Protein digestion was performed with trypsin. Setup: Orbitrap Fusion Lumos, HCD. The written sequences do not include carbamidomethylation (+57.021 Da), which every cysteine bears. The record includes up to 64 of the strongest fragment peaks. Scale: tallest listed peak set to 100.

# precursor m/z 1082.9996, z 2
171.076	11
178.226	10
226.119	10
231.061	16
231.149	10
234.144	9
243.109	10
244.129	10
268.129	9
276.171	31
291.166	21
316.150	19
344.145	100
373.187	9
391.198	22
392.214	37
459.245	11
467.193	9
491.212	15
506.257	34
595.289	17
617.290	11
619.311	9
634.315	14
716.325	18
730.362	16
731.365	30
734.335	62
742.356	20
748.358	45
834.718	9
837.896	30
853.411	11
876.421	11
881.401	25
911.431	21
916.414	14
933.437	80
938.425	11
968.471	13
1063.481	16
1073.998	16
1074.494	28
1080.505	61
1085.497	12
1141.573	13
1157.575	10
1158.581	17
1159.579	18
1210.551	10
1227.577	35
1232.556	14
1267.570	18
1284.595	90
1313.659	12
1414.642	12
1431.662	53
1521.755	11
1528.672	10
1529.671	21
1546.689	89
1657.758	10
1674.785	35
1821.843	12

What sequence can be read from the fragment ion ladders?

Precursor m/z = 1082.9996, charge = 2+, neutral mass = 2163.985 Da.

From the C-terminus, the y series, with water plus one proton (19.018) as its origin:
y2 234.144: +215.126 = a gap consistent with K + S
y3 291.166: +57.022 = G
y4 392.214: +101.048 = T
y5 506.257: +114.043 = N
y6 634.315: +128.058 = Q
y7 748.358: +114.043 = N
y8 876.421: +128.063 = Q
y9 933.437: +57.016 = G
y10 1080.505: +147.068 = F
y11 1227.577: +147.072 = F
y12 1284.595: +57.018 = G
y13 1431.662: +147.067 = F
y14 1546.689: +115.027 = D
y15 1674.785: +128.096 = K
y16 1821.843: +147.058 = F
Step from the last y ion to MH+: 343.15 = a gap of unknown composition

We read the b series from the N-terminus, starting from a proton (1.007):
b2 231.061: +230.054 = tentatively D + D
b3 344.145: +113.084 = L/I
b4 491.212: +147.067 = F
b5 619.311: +128.099 = K
b6 734.335: +115.024 = D
b7 881.401: +147.066 = F
b8 938.425: +57.024 = G
b9 1085.497: +147.072 = F
b10 1232.556: +147.059 = F

Partial sequence: <230.054>LFKDFGFFGQNQNTG<215.126>. L = Leu or Ile.

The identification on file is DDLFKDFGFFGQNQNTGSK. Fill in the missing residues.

Gap 230.054 -> DD (230.054)
Gap 215.126 -> SK (215.127)
Its calculated mass is 2163.986 Da, and the precursor gives 2163.985.

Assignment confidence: near certain, 99%
Assignments:
| m/z | ion |
|---|---|
| 231.061 | b2 |
| 234.144 | y2 |
| 243.109 | internal QN |
| 244.129 | internal KD |
| 276.171 | internal FK |
| 291.166 | y3 |
| 316.150 | a3 |
| 344.145 | b3 |
| 391.198 | internal FKD |
| 392.214 | y4 |
| 467.193 | internal DFGF |
| 491.212 | b4 |
| 506.257 | y5 |
| 617.290 | y6-NH3 |
| 619.311 | b5 |
| 634.315 | y6 |
| 734.335 | b6 |
| 748.358 | y7 |
| 837.896 | y15²⁺ |
| 853.411 | a7 |
| 876.421 | y8 |
| 881.401 | b7 |
| 911.431 | y16²⁺ |
| 916.414 | y9-NH3 |
| 933.437 | y9 |
| 938.425 | b8 |
| 1063.481 | y10-NH3 |
| 1073.998 | precursor-H2O²⁺ |
| 1074.494 | precursor-NH3²⁺ |
| 1080.505 | y10 |
| 1085.497 | b9 |
| 1210.551 | y11-NH3 |
| 1227.577 | y11 |
| 1232.556 | b10 |
| 1267.570 | y12-NH3 |
| 1284.595 | y12 |
| 1414.642 | y13-NH3 |
| 1431.662 | y13 |
| 1528.672 | y14-H2O |
| 1529.671 | y14-NH3 |
| 1546.689 | y14 |
| 1657.758 | y15-NH3 |
| 1674.785 | y15 |
| 1821.843 | y16 |